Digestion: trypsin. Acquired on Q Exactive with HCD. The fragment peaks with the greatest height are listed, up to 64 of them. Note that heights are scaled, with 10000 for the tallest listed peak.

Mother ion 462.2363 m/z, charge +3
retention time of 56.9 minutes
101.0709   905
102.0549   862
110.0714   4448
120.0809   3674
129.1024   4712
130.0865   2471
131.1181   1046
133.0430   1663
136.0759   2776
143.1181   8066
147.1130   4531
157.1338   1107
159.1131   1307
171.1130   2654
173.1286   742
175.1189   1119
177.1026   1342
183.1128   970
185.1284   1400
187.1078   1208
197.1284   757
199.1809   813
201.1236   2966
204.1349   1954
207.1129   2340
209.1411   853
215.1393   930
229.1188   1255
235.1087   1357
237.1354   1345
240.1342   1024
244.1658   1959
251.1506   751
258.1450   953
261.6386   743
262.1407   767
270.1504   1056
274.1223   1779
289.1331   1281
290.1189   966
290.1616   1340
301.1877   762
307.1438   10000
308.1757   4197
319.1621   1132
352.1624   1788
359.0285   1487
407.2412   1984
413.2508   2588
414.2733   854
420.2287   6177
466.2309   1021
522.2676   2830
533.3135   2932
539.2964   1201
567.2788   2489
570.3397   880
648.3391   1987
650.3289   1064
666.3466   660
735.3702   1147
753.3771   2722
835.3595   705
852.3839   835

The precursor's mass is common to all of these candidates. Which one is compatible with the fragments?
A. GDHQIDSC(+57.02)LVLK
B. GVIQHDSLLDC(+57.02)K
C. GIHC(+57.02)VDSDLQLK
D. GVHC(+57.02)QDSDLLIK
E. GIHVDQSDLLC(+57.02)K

Selected: E, GIHVDQSDLLC(+57.02)K.

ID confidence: 99%
Explained peaks:
immonium Q: 101.0709
immonium H: 110.0714
y1-H2O: 129.1024
y1-NH3: 130.0865
immonium C(cam): 133.0430
a2: 143.1181
y1: 147.1130
b2: 171.1130
internal DL-CO: 201.1236
internal HV-CO: 209.1411
internal DL: 229.1188
internal HV: 237.1354
internal IH: 251.1506
b5++: 261.6386
internal LC(+57.02): 274.1223
y2-H2O: 289.1331
y2-NH3: 290.1189
b3-H2O: 290.1616
y2: 307.1438
b3: 308.1757
internal HVD: 352.1624
b4: 407.2412
y3: 420.2287
b5: 522.2676
y4: 533.3135
y5: 648.3391
b6: 650.3289
y6: 735.3702
b8-NH3: 835.3595
b8: 852.3839